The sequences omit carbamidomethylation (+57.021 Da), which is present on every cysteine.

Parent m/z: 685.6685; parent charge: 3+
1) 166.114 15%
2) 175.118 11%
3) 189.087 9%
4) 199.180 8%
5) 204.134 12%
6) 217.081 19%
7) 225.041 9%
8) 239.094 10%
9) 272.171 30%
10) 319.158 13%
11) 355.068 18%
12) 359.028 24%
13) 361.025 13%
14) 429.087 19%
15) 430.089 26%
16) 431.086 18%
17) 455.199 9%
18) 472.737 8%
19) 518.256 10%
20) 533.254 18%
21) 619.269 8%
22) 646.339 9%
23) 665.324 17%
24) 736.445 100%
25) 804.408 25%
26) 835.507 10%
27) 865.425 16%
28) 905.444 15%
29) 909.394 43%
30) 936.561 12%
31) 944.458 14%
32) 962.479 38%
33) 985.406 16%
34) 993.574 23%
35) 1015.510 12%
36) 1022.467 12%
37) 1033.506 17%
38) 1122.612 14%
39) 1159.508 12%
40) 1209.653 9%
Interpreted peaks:
ion	m/z
y2 +GK	204.134
y3 +D	319.158
y5 +DV	533.254
y6 +I	646.339
y8 +GT	804.408
y9 +T	905.444
y10 +G	962.479
y11 +A	1033.506
b2 +TD	217.081
b8	909.394
b8^2+	455.199
b9 +I	1022.467
y10-H2O	944.458
y10-H2O^2+	472.737
y11-H2O	1015.510
a2	189.087
Best hit: TDETKGYNIAGTGTIDVDGK
Confidence: 0.99
Formula: C86H139N23O35
Intensity explained: 38%
Bond coverage: 10 of 19
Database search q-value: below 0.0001
Taxon: Bacillus atrophaeus
Residues the ladder does not order: T1-D2, E3-N8, G13-T14, D16-V17, G19-K20

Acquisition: Taxon: Bacillus atrophaeus ATCC 9372. Sample details: strain: ATCC 9372; material: spores; extract: SDS-PAGE single band, trypsin digest. The protease here was trypsin. Instrument for these spectra: Q Exactive HF.